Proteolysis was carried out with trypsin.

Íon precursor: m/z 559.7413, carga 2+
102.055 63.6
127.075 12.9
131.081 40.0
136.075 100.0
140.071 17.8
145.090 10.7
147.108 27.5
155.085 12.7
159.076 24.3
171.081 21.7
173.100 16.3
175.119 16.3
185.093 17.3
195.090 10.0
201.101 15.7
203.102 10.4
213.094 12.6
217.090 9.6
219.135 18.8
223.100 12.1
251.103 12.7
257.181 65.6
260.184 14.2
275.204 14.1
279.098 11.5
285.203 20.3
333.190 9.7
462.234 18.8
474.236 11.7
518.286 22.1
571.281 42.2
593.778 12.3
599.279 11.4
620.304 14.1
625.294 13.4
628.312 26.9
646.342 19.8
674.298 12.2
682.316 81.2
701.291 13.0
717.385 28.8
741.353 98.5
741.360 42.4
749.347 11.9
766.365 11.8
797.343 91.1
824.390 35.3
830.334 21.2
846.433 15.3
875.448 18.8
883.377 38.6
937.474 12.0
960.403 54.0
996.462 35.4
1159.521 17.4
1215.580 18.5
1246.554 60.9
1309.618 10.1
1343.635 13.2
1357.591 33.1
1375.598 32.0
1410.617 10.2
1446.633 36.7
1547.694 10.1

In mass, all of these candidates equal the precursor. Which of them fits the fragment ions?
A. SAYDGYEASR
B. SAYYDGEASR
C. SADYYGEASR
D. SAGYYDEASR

SAYDGYEASR, option A. In terms of matched b and y ions, the counts are 8 for A, 6 for B, 6 for C and 5 for D.

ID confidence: 99%
Peak labels: 175.12 [y1 +R], 333.19 [y3 +AS], 462.23 [y4 +E], 625.29 [y5 +Y], 682.32 [y6 +G], 797.34 [y7 +D], 960.40 [y8 +Y], 159.08 [b2 +SA], 131.08 [a2], 102.06 [immonium E], 136.08 [immonium Y]